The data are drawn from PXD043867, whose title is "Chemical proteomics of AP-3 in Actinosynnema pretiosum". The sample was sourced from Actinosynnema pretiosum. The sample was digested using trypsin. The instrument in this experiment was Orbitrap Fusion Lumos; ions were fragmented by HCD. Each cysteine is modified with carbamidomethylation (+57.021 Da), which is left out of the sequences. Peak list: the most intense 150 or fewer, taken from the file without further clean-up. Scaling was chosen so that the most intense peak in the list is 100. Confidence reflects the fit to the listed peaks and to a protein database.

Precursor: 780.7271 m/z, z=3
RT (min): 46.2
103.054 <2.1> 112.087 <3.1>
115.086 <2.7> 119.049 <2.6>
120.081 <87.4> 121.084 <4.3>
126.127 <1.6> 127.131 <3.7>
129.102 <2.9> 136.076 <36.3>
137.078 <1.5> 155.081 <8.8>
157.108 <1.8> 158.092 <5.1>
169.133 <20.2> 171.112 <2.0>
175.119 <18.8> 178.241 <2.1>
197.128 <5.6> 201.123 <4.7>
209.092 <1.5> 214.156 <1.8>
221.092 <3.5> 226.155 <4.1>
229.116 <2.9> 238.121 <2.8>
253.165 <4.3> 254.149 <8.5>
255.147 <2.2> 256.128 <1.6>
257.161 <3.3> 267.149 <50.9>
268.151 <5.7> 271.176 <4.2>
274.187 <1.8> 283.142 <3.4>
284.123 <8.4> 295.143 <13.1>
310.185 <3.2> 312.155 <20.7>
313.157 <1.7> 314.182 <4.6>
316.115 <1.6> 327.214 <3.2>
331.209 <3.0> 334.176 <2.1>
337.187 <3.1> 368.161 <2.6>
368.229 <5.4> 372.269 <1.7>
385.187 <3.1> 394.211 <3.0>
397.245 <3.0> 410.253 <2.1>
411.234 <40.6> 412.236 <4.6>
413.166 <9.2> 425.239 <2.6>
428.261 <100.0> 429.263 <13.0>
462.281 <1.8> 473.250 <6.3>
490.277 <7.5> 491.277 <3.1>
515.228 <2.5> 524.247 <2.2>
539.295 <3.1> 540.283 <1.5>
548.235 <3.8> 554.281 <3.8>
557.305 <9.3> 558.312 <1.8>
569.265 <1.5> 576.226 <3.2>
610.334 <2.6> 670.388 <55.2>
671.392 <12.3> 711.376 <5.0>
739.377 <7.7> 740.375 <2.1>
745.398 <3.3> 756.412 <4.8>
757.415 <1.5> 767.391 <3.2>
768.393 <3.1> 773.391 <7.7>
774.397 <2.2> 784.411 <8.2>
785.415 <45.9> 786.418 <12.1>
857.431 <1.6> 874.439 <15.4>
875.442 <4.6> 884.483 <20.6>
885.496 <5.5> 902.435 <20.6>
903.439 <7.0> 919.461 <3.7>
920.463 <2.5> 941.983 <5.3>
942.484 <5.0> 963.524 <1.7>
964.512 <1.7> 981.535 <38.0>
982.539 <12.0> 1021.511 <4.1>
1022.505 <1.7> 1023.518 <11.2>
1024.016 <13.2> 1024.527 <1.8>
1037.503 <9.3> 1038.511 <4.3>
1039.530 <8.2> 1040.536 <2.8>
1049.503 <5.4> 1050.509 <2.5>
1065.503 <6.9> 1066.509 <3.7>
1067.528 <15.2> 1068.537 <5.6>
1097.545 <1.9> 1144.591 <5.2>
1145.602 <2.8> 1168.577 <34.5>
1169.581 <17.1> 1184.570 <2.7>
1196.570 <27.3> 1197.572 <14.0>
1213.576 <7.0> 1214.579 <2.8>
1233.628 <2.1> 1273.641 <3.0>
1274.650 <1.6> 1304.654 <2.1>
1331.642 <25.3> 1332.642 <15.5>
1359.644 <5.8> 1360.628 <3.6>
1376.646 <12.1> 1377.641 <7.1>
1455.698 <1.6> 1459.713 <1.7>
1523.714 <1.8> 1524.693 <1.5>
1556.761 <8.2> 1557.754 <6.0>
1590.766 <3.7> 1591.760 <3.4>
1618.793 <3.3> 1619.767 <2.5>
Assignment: FFYGLRPGEEYPVDLEPGVR, high
Chemical formula: C110H158N26O31 | Calculated mass: 2339.1586 Da | Mass error: +0.4 ppm | Intensity explained: 78% | Bond coverage: 16 of 19 | Protein match: Pyruvate carboxylase (KCV87_26065, A0AA45R2K7) | Protein's organism: Actinosynnema pretiosum | Specificity: one end was not made by the enzyme
Identified fragments: 112.087 is imm R-NH3; 120.081 is imm F; 121.084 is imm F isotope; 136.076 is imm Y; 137.078 is imm Y isotope; 155.081 is internal PG; 157.108 is y1-H2O; 158.092 is y1-NH3; 169.133 is internal PV-CO; 171.112 is internal GL; 175.119 is y1; 197.128 is internal PV; 201.123 is internal DL-CO; 221.092 is internal YG; 229.116 is internal DL; 254.149 is internal PGV; 257.161 is y2-NH3; 267.149 is a2; 268.151 is a2 isotope; 274.187 is y2; 284.123 is internal PGE; 295.143 is b2; 312.155 is internal PVD; 313.157 is internal PVD isotope; 314.182 is y3-NH3; 316.115 is internal GEE; 327.214 is internal GLR; 331.209 is y3; 334.176 is internal YGL; 368.161 is internal FYG; 410.253 is y4-H2O; 411.234 is y4-NH3; 412.236 is y4-NH3 isotope; 413.166 is internal PGEE; 425.239 is internal PVDL; 428.261 is y4; 429.263 is y4 isotope; 490.277 is internal YGLR; 491.277 is internal YGLR isotope; 515.228 is b4; 539.295 is y5-H2O; 554.281 is internal PVDLE; 557.305 is y5; 558.312 is y5 isotope; 576.226 is internal PGEEY; 670.388 is y6; 671.392 is y6 isotope; 767.391 is b6-NH3; 768.393 is b6-NH3 isotope; 784.411 is b6; 785.415 is y7; 786.418 is y7 isotope; 884.483 is y8; 941.983 is y17++; 942.484 is y17++ isotope; 963.524 is y9-H2O; 964.512 is y9-NH3; 981.535 is y9; 982.539 is y9 isotope; 1023.518 is y18++; 1024.016 is y18++ isotope; 1024.527 is y18++ 2nd isotope; 1039.530 is a9; 1040.536 is a9 isotope; 1067.528 is b9; 1068.537 is b9 isotope; 1144.591 is y10; 1145.602 is y10 isotope; 1168.577 is a10; 1169.581 is a10 isotope; 1196.570 is b10; 1197.572 is b10 isotope; 1273.641 is y11; 1274.650 is y11 isotope; 1331.642 is a11; 1332.642 is a11 isotope; 1359.644 is b11; 1459.713 is y13; 1556.761 is y14; 1557.754 is y14 isotope